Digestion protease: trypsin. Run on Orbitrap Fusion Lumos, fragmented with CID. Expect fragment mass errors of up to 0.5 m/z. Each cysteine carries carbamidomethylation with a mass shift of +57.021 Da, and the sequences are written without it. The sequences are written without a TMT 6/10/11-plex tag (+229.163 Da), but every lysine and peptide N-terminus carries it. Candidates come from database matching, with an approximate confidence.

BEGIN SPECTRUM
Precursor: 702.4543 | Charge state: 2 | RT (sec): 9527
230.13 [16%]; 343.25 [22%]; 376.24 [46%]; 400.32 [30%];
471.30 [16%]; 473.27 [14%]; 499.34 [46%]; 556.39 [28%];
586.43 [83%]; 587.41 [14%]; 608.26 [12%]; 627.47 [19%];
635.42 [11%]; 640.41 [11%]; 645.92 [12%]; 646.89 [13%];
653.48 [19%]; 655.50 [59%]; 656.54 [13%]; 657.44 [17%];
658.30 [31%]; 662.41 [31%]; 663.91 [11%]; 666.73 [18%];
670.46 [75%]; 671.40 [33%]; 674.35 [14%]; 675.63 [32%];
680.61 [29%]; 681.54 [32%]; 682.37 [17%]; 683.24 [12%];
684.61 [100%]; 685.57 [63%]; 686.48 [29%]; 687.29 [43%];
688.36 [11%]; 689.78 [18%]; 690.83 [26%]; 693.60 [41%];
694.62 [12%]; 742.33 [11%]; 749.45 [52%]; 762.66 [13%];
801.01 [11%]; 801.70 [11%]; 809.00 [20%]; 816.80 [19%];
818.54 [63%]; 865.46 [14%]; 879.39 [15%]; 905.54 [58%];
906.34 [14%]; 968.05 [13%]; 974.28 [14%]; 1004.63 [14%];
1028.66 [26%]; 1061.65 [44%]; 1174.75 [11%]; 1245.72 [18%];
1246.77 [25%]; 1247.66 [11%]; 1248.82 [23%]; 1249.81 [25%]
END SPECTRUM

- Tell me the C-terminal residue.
  Residue: lysine (K).

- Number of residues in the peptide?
  Residue count: 9.

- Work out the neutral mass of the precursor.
  Result 1402.894 Da; calc: (m/z − 1.00728) × 2.

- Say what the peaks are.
  y1 = 376.24, y3 = 586.43, y4 = 749.45, y6 = 905.54, y7 = 1004.63, y8 = 1061.65, b1 = 343.25, b2 = 400.32, b3 = 499.34, b4 = 556.39, b5 = 655.50, b6 = 818.54, b8 = 1028.66, a5 = 627.47, a3 or y2-H2O = 471.30, p-H2O++ = 693.60, y3 isotope = 587.41, b5 isotope = 656.54, y6 isotope = 906.34

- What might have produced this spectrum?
  LGVGVYPIK
How sure: 0.99

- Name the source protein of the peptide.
  Membrane-associated phosphatidylinositol transfer protein 2 (Pitpnm2, Q6ZPQ6), residues 1062 to 1070.

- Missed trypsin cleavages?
  No site was missed.

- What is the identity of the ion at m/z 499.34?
  m/z 499.34 is labelled b3, which refers to the first 3 residues (LGV), charge 1+.